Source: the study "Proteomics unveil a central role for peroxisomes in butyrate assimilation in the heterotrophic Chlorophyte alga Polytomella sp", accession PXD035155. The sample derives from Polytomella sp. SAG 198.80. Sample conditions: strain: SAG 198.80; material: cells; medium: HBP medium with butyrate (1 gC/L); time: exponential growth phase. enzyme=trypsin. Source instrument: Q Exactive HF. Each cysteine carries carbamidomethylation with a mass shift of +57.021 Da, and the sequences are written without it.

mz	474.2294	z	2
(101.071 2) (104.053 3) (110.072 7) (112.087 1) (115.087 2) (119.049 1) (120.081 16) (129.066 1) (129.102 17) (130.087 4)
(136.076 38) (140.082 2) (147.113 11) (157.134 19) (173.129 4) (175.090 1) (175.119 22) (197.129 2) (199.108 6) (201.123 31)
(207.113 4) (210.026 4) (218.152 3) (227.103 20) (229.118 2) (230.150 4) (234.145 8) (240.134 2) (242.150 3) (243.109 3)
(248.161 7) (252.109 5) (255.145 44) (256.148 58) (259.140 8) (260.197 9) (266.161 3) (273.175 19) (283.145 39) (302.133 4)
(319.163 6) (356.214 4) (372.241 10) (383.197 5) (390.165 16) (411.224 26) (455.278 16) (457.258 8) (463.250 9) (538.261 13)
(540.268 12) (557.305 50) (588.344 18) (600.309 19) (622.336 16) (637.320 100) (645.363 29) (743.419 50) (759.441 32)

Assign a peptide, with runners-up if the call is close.
- YFPEYTK: confident, 98%

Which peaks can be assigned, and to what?
imm. F 120.081
y1-18 129.102
y1-17 130.087
imm. Y 136.076
y1 147.113
y2-18 230.150
y2 248.161
a2 283.145
y5^2 319.163
int PEY 390.165
y3 411.224
y4 540.268
y5 637.320